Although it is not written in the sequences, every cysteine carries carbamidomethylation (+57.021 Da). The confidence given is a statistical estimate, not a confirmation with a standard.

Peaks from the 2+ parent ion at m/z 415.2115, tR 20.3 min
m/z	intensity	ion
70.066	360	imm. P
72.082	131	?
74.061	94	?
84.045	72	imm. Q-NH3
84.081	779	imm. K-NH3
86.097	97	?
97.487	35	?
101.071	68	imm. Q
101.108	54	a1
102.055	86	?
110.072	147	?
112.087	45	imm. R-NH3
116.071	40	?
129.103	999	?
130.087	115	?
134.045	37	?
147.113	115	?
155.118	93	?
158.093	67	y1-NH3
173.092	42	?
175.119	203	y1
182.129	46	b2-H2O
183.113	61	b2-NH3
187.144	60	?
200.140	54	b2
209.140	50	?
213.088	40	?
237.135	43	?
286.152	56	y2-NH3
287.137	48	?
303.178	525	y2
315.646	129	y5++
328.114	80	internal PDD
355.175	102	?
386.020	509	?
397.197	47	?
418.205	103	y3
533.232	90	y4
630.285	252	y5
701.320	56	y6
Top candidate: KAPDDQR - 0.99
PTMs: none
Chemical formula: C33H56N12O13
Calculated monoisotopic mass: 828.4090 Da
Precursor mass error: -0.6 ppm
Explained intensity: 51%
Precursor neutral mass: 828.408 Da
Order not shown by the fragments: none

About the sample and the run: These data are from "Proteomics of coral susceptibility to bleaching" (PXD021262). The sample: organism: Montipora capitata; material: coral tissue and skeletal matrix. The enzyme used for digestion was trypsin. Fragmentation: HCD; instrument: Q Exactive.